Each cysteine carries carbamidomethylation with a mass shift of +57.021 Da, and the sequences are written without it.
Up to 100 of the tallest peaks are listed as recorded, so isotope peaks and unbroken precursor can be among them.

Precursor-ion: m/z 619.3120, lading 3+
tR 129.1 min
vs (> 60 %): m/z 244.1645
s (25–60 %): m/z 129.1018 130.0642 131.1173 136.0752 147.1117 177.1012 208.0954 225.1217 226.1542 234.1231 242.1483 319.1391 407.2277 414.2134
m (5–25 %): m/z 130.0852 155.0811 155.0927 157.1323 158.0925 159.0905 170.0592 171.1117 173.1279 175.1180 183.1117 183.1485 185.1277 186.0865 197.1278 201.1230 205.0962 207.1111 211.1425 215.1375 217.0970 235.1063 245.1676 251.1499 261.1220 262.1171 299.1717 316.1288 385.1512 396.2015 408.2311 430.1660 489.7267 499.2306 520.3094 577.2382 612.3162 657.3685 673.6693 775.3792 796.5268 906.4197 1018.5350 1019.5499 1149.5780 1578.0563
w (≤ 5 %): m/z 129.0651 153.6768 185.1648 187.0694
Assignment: LQGFNFMDFVHLYPK
Probability correct: 99%
Also possible: none
Elemental formula: C90H126N20O21S
Error: +0.8 ppm
Matched intensity: 47%
Cleavages seen: 9 of 14
Protein match: Enoyl reductase (ER) domain-containing protein (LOC100809668, C6TIQ5)
Location: 279-293
Organism: Glycine max
Observed mass: 1854.914 Da
Order not shown by the fragments: L1-Q2, F4-F6, D8-V10
Explained peaks: y1-H2O at 129.1018, y1-NH3 at 130.0852, Y immonium at 136.0752, y1 at 147.1117, b2-NH3 at 225.1217, y2-H2O at 226.1542, b2 at 242.1483, y2 at 244.1645, y2 iso1 at 245.1676, b3 at 299.1717, int. GFN at 319.1391, y3 at 407.2277, y3 iso1 at 408.2311, int. HLY at 414.2134, int. DFVH at 499.2306, y4 at 520.3094, y5 at 657.3685, y8 at 1018.5350, y9 at 1149.5780

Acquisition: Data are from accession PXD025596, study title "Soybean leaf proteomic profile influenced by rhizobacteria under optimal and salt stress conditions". Species: Glycine max. The peptides come from proteins digested with trypsin. Source instrument: Q Exactive HF.